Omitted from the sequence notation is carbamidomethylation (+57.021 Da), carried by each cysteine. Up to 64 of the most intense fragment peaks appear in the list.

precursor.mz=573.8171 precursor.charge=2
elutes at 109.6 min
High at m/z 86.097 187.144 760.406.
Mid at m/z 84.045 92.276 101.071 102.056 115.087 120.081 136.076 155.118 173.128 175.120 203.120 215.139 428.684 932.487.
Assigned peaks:
- 86.097: Imm-L/I
- 120.081: Imm-F
- 175.120: y1
- 187.144: a2
- 215.139: b2
- 760.406: y6
- 932.487: y8
Peptide: TIATPNNFLR
Match probability: 0.90
Monoisotopic mass: 1145.6193 Da; Explained intensity: 69%; Bonds covered: 3 of 9; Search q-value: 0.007; Neutral mass: 1145.620 Da; Stretches of unproven order: T1-I2, A3-T4, P5-L9

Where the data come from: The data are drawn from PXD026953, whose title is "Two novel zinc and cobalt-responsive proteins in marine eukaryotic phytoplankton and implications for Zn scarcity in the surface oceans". Sample details: organism: Thalassiosira pseudonana; strain: CCMP1335; material: whole cells; treatment: zinc added (no cobalt); time: log phase; medium: EDTA-buffered trace metal seawater medium. enzyme=trypsin. Spectrometer: Q Exactive.